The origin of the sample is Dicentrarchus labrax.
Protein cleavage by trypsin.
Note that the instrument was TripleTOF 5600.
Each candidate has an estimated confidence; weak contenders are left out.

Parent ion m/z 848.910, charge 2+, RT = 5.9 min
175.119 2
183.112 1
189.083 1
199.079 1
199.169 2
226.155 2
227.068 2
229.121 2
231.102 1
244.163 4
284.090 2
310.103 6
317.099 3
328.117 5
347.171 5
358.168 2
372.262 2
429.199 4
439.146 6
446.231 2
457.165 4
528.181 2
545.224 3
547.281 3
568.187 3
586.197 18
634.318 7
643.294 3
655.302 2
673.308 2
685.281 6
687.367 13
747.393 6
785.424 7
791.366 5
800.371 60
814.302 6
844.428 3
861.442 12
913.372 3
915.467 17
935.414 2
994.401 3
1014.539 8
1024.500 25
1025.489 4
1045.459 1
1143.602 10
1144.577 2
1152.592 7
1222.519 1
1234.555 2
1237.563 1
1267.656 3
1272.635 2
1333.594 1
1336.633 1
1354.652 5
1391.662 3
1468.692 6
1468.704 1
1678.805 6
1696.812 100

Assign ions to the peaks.
mz,ion
1696.81,precursor
1024.50,y9
861.44,y8
634.32,y6
1152.59,y10
747.39,y7
347.17,y3
1354.65,y12
547.28,y5
545.22,b5
844.43,y8-NH3
655.30,b6-H2O
673.31,b6
446.23,y4
175.12,y1
229.12,b2
1234.56,b11-NH3
1336.63,y12-H2O
1468.70,y13

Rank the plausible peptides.
LDNSDKYNISTVGDR - 99%

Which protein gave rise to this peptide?
Titin (A0A8P4FY84), residues 3622 to 3636.